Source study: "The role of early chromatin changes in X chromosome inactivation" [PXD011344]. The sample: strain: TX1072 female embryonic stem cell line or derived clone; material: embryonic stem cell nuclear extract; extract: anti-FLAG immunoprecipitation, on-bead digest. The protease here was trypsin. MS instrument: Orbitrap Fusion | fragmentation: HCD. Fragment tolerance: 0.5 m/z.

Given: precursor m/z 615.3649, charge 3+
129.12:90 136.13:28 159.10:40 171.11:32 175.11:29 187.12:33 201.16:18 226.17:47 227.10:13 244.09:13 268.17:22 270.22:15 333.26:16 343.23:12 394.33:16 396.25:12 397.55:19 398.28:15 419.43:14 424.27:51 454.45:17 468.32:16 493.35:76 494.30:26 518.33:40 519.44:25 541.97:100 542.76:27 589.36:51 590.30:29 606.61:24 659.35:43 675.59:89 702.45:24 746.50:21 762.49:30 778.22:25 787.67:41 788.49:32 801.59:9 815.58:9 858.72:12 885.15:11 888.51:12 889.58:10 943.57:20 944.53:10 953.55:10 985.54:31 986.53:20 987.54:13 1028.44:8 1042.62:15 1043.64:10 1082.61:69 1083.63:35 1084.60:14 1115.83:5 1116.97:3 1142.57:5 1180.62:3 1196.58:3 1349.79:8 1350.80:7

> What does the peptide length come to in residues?
The peptide has 17 residues.

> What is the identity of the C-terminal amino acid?
Lysine, K.

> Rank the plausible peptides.
  GLVPKPAVPPTKPTQWK, 99%

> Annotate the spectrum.
mz,ion
129.12,y1-18
159.10,W immonium
171.11,b2
270.22,b3
333.26,y2
394.33,y6^2
396.25,b12^3
493.35,y8^2
541.97,y9^2
659.35,y5
675.59,y12^2
762.49,b8
787.67,y14^2 or y6
885.15,y16-18^2
888.51,y7
985.54,y8
986.53,y8 isotope
1082.61,y9
1083.63,y9 isotope
1349.79,y12
1350.80,y12 isotope

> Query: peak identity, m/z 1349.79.
The peak at m/z 1349.79 is y12: the last 12 residues (PAVPPTKPTQWK), charge 1+.

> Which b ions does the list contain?
b2, b3, b8 and b12.